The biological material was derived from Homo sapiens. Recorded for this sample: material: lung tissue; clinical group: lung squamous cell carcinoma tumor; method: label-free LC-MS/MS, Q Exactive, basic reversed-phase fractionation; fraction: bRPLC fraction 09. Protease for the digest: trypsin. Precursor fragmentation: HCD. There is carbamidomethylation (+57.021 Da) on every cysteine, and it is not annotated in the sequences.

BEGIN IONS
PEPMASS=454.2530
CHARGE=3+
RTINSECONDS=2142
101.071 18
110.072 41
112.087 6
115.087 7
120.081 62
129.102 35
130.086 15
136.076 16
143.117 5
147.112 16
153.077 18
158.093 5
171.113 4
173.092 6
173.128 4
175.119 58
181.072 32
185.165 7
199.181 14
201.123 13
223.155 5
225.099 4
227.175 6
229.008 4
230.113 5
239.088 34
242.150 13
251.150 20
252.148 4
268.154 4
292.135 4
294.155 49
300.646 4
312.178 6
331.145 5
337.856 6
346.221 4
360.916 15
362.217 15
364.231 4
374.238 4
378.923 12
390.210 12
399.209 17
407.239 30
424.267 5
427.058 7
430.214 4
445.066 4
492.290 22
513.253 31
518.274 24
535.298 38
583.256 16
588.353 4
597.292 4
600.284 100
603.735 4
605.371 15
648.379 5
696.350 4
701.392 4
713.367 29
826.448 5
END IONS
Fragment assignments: y5 at 600.284; y1 at 175.119; b2 at 294.155; imm H at 110.072; b4 at 535.298; b1 at 181.072; y4 at 513.253; b3 at 407.239; y6 at 713.367; b4-NH3 at 518.274; imm Q at 101.071; a1 at 153.077; y3 at 399.209; y5-NH3 at 583.256; int LL-CO at 199.181; int LQ at 242.150; int LS at 201.123; y2 at 312.178; imm R-NH3 at 112.087; int LL at 227.175; y7 at 826.448; b5 at 648.379; y1-NH3 at 158.093; int LS-CO at 173.128; y5^2 at 300.646; b4^2 at 268.154; int SH at 225.099; y5-NH3^2 at 292.135
Sequences that fit:
* [Carbamyl]-HLLQLLSNSHR | near certain, 99%
Mods: carbamylation on the N-terminus
Molecular formula: C58H97N21O17
Precursor error: +0.0 ppm
Taxon: Homo sapiens
Order not shown by the fragments: none